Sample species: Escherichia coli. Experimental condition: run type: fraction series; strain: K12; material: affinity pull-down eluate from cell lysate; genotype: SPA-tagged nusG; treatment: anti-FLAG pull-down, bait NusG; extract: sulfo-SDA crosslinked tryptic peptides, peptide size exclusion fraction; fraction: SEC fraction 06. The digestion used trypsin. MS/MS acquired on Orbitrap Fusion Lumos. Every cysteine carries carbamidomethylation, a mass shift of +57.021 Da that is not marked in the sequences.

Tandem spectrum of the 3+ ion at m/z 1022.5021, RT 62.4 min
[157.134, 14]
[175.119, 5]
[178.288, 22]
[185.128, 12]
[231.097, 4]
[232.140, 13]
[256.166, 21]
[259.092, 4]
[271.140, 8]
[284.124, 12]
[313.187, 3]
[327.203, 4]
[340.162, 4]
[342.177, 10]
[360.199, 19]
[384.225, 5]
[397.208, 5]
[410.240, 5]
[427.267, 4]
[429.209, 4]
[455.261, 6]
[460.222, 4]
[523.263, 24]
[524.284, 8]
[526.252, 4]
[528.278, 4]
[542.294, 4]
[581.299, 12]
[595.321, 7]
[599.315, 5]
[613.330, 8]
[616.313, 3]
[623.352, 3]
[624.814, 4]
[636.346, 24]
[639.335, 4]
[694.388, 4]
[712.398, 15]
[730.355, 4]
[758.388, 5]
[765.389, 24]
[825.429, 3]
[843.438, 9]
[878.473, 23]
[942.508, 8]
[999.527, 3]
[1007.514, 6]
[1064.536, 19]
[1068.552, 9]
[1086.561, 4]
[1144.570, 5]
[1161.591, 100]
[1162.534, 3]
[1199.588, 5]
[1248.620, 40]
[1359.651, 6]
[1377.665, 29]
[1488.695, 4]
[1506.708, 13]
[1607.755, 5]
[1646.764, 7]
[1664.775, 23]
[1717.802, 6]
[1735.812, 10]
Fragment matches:
a2 157.134
y1 175.119
b2 185.128
internal TE 231.097
y2 232.140
b3 256.166
internal EE 259.092
internal AAGA 271.140
internal PGE 284.124
internal IAAG 313.187
b4 327.203
y3 360.199
b5 384.225
internal PGEI 397.208
a6 427.267
b6 455.261
y4 523.263
b7-H2O 524.284
internal PGEIE 526.252
b7 542.294
y10(2+) 581.299
b8-H2O 595.321
b8 613.330
y11(2+) 624.814
y5 636.346
internal PGEIEL 639.335
b9-H2O 694.388
b9 712.398
y6 765.389
b10-H2O 825.429
b10 843.438
y7 878.473
b11 942.508
b12 999.527
y8 1007.514
y9 1064.536
b13-H2O 1068.552
b13 1086.561
y10-NH3 1144.570
y10 1161.591
b14-H2O 1199.588
y11 1248.620
y12-H2O 1359.651
y12 1377.665
y13-H2O 1488.695
y13 1506.708
y14 1607.755
y15-H2O 1646.764
y15 1664.775
y16-H2O 1717.802
y16 1735.812
Top hit: AIAAGASAVMVGSMLAGTEESPGEIELYQGR
Reliability: 99%
Molecular formula: C130H213N35O46S2 | Calculated monoisotopic mass: 3064.4845 Da | Error: -0.0 ppm | Matched intensity: 89% | Bonds covered: 28 of 30 | From protein: Inosine-5'-monophosphate dehydrogenase (guaB, P0ADG8) | Residues whose order the peaks leave open: A1-I2, M14-L15